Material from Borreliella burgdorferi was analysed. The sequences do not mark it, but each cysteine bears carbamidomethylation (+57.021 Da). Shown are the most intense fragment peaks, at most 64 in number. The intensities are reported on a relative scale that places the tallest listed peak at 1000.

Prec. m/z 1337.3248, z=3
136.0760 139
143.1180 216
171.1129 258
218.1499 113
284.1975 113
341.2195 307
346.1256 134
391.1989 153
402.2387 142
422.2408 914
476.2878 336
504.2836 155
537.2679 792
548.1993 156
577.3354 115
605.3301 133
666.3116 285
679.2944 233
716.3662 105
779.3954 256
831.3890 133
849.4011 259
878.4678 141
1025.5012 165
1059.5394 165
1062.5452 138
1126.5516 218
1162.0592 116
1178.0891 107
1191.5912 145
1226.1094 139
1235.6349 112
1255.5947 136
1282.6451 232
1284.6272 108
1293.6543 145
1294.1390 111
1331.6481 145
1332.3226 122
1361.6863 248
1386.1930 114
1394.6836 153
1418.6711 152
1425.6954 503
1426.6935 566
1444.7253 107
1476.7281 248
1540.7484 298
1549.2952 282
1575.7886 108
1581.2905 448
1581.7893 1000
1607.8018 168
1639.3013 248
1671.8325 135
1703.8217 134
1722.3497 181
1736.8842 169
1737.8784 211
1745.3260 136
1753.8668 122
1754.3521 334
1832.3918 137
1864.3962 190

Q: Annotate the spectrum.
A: 218.1499: y2 +AK, 422.2408: y4 +GF, 537.2679: y5 +N[Deamidated], 666.3116: y6 +E, 779.3954: y7 +L, 878.4678: y8 +V, 1025.5012: y9 +M[Oxidation], 1126.5516: y10 +T, 1255.5947: y11 +E, 1425.6954: y13 +GL, 1426.6935: y27 2+, 1581.2905: y30 2+ +PIV, 1753.8668: y33 2+ +TED, 171.1129: b2 +GI, 284.1975: b3 +L, 341.2195: b4 +G, 504.2836: b5 +Y, 605.3301: b6 +T, 849.4011: b8 +ED, 1059.5394: b10 +PI, 1235.6349: b24 2+, 1062.5452: y10-CH4SO, 1191.5912: y11-CH4SO, 1361.6863: y13-CH4SO, 1476.7281: y14-CH4SO, 1575.7886: y15-CH4SO, 1394.6836: y27-CH4SO 2+, 1549.2952: y30-CH4SO 2+, 1745.3260: y33-NH3 2+, 716.3662: b7-H2O, 831.3890: b8-H2O, 1284.6272: b25-NH3 2+, 143.1180: a2, 476.2878: a5, 577.3354: a6, 1331.6481: precursor-NH3 3+, 346.1256: internal TED, 136.0760: immonium Y, 1581.7893: y30 2+ 13C, 1754.3521: y33 2+ 13C

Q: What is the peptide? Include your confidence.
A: GILGYTEDPIVSSDIKGNSHSSIVDGLETM[Oxidation]VLEN[Deamidated]GFAK (prob. 99%)

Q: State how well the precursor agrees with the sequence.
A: Against the calculated m/z of 1337.3244, the error is +0.3 ppm.

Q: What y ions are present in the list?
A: y2, y4, y5, y6, y7, y8, y9, y10, y11, y13, y27, y30 and y33.

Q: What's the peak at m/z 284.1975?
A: The annotation at m/z 284.1975 is b3, which stands for the first 3 residues (GIL), charge 1+.

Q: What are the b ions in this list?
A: b2, b3, b4, b5, b6, b8, b10 and b24.